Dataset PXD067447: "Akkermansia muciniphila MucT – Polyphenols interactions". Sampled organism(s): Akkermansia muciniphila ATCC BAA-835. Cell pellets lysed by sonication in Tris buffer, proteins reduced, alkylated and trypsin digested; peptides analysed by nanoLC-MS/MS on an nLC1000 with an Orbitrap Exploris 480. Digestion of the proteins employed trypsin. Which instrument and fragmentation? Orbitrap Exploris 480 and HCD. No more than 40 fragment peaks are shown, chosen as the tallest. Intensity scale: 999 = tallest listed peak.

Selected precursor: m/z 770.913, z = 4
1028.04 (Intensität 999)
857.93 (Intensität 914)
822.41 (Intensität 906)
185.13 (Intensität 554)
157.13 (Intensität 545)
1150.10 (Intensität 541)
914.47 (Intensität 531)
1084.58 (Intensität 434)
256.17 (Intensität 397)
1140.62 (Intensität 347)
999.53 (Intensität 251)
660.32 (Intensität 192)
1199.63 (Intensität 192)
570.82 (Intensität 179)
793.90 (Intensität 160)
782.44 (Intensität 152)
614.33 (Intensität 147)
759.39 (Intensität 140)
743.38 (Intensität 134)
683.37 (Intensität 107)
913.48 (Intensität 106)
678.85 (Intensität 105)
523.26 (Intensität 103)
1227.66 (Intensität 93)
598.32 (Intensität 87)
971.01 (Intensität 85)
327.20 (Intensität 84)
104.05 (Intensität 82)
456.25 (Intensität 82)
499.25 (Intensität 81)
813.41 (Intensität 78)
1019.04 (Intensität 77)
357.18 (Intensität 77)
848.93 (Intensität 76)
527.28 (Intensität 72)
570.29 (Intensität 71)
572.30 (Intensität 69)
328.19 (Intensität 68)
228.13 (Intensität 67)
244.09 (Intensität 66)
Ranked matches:
1) ALAAGADLVMLGGLLAGTEESPGKVVHYQGR 99%
Modifications: none | Theoretical neutral mass: 3079.6125 Da | Explained intensity: 92% | Cleavages seen: 21 of 30 | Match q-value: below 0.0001 | From protein: Inosine-5'-monophosphate dehydrogenase (guaB, B2UQ38) | Organism: Akkermansia muciniphila | Precursor neutral mass: 3079.623 Da
Fragment annotation:
104.05,imm(M)
157.13,a2
185.13,b2
228.13,int LGG
244.09,int GAD
256.17,b3
327.20,b4
328.19,int DLV
357.18,int GADL
523.26,y4
570.29,b7
570.82,y10^2
614.33,y11^2
660.32,y5
678.85,y12^2
683.37,b8
743.38,y13^2
759.39,y6
782.44,b9
793.90,y14^2
813.41,y15-H2O^2
822.41,y15^2
848.93,y16-H2O^2
857.93,y16^2
913.48,b10
914.47,y17^2
971.01,y18^2
999.53,y19^2
1019.04,y20-H2O^2
1028.04,y20^2
1084.58,y21^2
1150.10,y22^2
1199.63,y23^2
1227.66,y11